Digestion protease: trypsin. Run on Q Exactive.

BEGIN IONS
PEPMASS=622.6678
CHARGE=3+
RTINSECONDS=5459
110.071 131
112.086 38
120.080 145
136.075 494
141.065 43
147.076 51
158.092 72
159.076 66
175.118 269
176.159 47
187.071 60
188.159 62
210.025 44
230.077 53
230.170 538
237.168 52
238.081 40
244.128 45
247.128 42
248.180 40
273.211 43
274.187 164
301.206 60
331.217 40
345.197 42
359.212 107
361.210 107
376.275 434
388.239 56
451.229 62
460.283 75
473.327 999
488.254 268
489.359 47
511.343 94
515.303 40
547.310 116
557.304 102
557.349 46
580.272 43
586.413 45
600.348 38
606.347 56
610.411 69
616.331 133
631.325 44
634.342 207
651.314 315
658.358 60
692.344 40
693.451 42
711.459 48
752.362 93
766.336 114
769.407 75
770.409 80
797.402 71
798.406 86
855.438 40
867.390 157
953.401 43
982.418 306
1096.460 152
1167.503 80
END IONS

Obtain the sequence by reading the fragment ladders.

Neutral precursor mass: 1864.982 Da, from m/z 622.6678 at charge 3+.

y series read C-terminus first; origin at water plus a proton (19.018):
y1 376.275: +357.257 = K(+229.16)
y2 473.327: +97.052 = P
y3 586.413: +113.086 = L/I
Subtract the last y ion from the whole peptide (MH+): 1279.58 = a stretch that the mass alone does not identify

b ladder, starting at 1.007 for a proton, read from the N-terminus:
b1 359.212: +358.205 = E with the terminal +229.16
b2 488.254: +129.042 = E
b3 651.314: +163.060 = Y
b4 752.362: +101.048 = T
b5 867.390: +115.028 = D
b6 982.418: +115.028 = D
b7 1096.460: +114.042 = N
b8 1167.503: +71.043 = A

Given the precursor mass, the b ion at 1167.503 and the y ion at 586.413 break bonds that are 113.08 apart: L/I

With a calculated mass of 1864.982 Da, [TMT6plex]-EEYTDDNALIPK[TMT6plex] is the matched peptide. The steps do not tell L from I, so the letters chosen there are not shown by the ladders.

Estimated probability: 0.99
Peaks accounted for:
376.275 y1
473.327 y2
237.168 y2 2+
586.413 y3
359.212 b1
488.254 b2
651.314 b3
752.362 b4
867.390 b5
982.418 b6
1096.460 b7
1167.503 b8
331.217 a1
230.077 int(DN)
136.075 Y immonium
230.170 whole tag